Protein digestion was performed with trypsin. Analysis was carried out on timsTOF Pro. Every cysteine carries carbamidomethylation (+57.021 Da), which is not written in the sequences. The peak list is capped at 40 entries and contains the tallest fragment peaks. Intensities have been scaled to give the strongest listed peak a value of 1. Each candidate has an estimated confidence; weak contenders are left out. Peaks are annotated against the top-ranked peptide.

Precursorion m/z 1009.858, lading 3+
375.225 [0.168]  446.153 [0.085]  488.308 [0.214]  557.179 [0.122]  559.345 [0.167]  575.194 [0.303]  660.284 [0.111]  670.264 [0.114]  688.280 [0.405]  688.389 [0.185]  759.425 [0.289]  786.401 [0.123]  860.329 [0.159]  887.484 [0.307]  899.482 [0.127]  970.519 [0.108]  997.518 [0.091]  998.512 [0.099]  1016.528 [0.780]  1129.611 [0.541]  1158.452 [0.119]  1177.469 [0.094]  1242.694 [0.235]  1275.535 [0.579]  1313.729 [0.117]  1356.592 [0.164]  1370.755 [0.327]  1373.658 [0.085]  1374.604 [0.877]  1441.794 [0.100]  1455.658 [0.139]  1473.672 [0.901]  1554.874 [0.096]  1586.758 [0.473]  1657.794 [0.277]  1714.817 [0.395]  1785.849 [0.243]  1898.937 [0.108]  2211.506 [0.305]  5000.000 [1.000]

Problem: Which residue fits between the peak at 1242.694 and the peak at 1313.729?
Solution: Delta = 71.035; match: alanine (A) (residue mass 71.037).

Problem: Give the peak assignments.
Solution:
  375.225 y3 +LDK
  488.308 y4 +L
  559.345 y5 +A
  688.389 y6 +E
  759.425 y7 +A
  887.484 y8 +Q
  1016.528 y9 +E
  1129.611 y10 +L
  1242.694 y11 +L
  1313.729 y12 +A
  1370.755 y13 +G
  1441.794 y14 +A
  1554.874 y15 +L
  446.153 b4
  575.194 b5 +E
  688.280 b6 +I
  860.329 b8 +GD
  1275.535 b13
  1374.604 b14 +V
  1473.672 b15 +V
  1586.758 b16 +L
  1657.794 b17 +A
  1714.817 b18 +G
  1785.849 b19 +A
  1898.937 b20 +L
  998.512 y9-H2O
  557.179 b5-H2O
  670.264 b6-H2O
  1158.452 b12-H2O
  1356.592 b14-H2O
  1455.658 b15-H2O
  660.284 a6

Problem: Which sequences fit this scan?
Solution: SQDDEIGDGTTGVVVLAGALLEQAEALLDK [confident]

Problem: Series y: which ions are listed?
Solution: y3, y4, y5, y6, y7, y8, y9, y10, y11, y12, y13, y14 and y15.